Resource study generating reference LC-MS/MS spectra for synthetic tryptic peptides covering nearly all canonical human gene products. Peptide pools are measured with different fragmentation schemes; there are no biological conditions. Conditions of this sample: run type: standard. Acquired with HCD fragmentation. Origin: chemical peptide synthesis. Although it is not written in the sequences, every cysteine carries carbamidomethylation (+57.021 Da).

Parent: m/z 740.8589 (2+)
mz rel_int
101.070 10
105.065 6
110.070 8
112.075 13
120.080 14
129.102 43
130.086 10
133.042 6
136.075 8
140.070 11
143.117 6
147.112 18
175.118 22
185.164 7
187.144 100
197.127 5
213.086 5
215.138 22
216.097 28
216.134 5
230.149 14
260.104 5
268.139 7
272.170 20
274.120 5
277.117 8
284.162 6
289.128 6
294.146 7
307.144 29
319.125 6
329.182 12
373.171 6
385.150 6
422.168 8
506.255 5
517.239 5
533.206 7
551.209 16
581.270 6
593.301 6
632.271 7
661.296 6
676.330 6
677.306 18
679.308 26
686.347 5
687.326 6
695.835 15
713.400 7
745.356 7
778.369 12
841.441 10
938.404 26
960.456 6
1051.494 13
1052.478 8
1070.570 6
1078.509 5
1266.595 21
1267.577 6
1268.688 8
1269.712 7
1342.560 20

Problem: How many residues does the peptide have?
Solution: Residue count: 12.

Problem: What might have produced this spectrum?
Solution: TISQLCVKEDCK - 99%

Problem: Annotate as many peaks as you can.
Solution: Imm-Q (101.070), y1-H2O (129.102), y1-NH3 (130.086), Imm-C(cam) (133.042), y1 (147.112), a2 (187.144), b2-H2O (197.127), b2 (215.138), int. SQ (216.097), int. CV (260.104), int. LC (274.120), b3-H2O (284.162), y2 (307.144), int. ISQ (329.182), int. KED (373.171), y3 (422.168), y8-H2O²⁺ (517.239), y4-H2O (533.206), y4 (551.209), y9-H2O²⁺ (581.270), y5-H2O (661.296), y5 (679.308), y6 (778.369), y7 (938.404), y8 (1051.494), y10 (1266.595)

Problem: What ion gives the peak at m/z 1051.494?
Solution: m/z 1051.494 is labelled y8, which refers to the last 8 residues (LCVKEDCK), charge 1+.

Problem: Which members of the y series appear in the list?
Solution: y1, y2, y3, y4, y5, y6, y7, y8 and y10.